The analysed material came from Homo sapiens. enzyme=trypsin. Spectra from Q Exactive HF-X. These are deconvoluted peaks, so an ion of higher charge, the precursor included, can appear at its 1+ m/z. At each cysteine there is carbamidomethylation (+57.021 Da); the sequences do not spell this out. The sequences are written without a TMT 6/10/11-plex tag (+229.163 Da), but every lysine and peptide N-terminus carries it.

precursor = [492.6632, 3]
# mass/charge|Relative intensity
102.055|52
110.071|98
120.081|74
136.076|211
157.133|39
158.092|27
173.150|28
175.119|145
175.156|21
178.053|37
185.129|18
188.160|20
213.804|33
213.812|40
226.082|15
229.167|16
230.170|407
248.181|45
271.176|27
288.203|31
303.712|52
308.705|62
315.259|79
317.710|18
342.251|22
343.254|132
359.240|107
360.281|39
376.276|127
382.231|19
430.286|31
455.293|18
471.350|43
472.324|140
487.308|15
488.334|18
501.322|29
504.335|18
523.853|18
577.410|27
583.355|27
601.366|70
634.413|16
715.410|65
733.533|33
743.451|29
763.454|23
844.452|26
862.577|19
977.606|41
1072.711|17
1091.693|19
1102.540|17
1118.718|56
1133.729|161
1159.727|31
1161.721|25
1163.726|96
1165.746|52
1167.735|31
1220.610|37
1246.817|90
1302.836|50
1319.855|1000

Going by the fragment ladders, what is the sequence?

The precursor sits at m/z 492.6632 with charge 3+, so the neutral mass is 1474.968 Da.

y-ion series, C-terminus onward, starting at 19.018 (water plus a proton):
y1 376.276: +357.258 = K(+229.16)
y2 733.533: +357.257 = K(+229.16)
y3 862.577: +129.044 = E
y 1133.729: +271.152 = unidentified residues
Last y -> MH+ (whole peptide): 342.25 = L/I with the terminal +229.16

b ions: N-terminus first, starting mass one proton (1.007):
b1 343.254: +342.247 = L/I with the terminal +229.16
b2 430.286: +87.032 = S
b3 501.322: +71.036 = A
b5 743.451: +242.129 = a gap (could be E + L/I, in either order)
Remainder from the last b ion to MH+ minus water: 714.51 = a mass that would fit K(+229.16) + K(+229.16)

From b 501.322, y 862.577 and the neutral mass: 113.08 = L/I

The peptide LSALEKK is the match, with a theoretical mass of 1474.969 Da. The mass differences alone cannot distinguish L from I.

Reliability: high
Peak annotations:
mz,ion
230.170,whole tag
1133.729,y(6)+
343.254,b(1)+
376.276,y(1)+
315.259,a(1)+
102.055,imm. E
733.533,y(2)+
430.286,b(2)+
501.322,b(3)+
743.451,b(5)+
862.577,y(3)+
523.853,y(5)++
488.334,y(4)++